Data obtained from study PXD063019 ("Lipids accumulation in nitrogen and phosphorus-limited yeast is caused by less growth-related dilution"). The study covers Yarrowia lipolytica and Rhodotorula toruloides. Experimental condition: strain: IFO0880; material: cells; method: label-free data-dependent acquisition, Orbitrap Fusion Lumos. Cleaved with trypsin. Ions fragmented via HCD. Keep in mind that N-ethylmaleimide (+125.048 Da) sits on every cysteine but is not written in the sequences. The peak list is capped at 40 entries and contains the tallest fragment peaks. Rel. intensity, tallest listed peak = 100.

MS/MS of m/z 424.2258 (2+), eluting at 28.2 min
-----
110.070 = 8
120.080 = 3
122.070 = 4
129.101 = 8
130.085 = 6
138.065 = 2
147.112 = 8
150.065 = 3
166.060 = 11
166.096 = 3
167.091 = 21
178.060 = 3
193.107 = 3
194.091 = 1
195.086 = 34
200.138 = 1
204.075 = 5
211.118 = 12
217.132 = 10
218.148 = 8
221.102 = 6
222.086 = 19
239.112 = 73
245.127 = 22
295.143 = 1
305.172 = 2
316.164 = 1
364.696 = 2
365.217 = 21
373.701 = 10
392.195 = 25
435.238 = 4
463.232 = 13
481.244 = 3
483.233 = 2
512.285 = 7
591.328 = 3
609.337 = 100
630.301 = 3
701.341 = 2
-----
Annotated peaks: 147.112 y1 +K, 218.148 y2 +A, 365.217 y3 +F, 512.285 y4 +F, 609.337 y5 +P, 305.172 y5(2+), 373.701 y6(2+) +H, 239.112 b2 +TH, 483.233 b4 +PF, 630.301 b5 +F, 701.341 b6 +A, 129.101 y1-H2O, 130.085 y1-NH3, 200.138 y2-H2O, 221.102 b2-H2O, 211.118 a2, 217.132 internal-PF-CO, 245.127 internal-PF, 295.143 internal-FF, 392.195 internal-PFF, 463.232 internal-PFFA, 110.070 imm. H, 120.080 imm. F
Peptide: THPFFAK
Probability correct: 99%
PTMs: none
Calculated mass: 846.4388 Da
Precursor error: -2.1 ppm